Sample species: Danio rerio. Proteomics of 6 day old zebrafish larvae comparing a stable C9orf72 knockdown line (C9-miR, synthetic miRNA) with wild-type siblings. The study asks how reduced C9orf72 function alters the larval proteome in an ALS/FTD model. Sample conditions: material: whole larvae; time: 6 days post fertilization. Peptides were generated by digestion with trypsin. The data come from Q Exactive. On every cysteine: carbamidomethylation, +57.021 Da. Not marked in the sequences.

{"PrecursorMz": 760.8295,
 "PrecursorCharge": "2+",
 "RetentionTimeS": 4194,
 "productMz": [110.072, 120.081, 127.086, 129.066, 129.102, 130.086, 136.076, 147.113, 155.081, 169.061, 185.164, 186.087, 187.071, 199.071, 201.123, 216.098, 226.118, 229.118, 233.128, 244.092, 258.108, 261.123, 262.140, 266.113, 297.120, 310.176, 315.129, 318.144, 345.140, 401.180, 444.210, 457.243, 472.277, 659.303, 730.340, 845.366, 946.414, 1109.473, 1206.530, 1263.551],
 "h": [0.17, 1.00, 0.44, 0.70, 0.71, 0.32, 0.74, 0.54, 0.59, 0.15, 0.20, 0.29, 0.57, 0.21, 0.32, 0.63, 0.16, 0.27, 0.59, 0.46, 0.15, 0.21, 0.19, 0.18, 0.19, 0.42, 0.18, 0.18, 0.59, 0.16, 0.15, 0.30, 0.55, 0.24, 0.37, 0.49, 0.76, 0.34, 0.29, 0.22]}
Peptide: AGEGPYTDASDFYK
Match confidence: very high, 99%
PTMs: none; Chemical formula: C68H93N15O25; Theoretical neutral mass: 1519.6467 Da; Matched intensity: 73%; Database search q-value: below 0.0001; Protein: Titin isoform X1 (ttn.1, A0AC58GHJ4); Protein positions: 21489-21502; Precursor neutral mass: 1519.644 Da; Stretches of unproven order: A1-G2, S10-D11
Fragment ions: 120.081: imm. F, 127.086: int. GP-CO, 129.066: b2+, 129.102: y1-H2O+, 130.086: y1-NH3+, 136.076: imm. Y, 147.113: y1+, 155.081: int. GP, 169.061: int. GE-H2O, 187.071: int. GE, 233.128: int. PY-CO, 244.092: int. GEG, 258.108: b3+, 261.123: int. PY, 297.120: b4-H2O+, 310.176: y2+, 315.129: b4+, 318.144: int. GPY, 457.243: y3+, 659.303: y5+, 730.340: y6+, 845.366: y7+, 946.414: y8+, 1109.473: y9+, 1206.530: y10+, 1263.551: y11+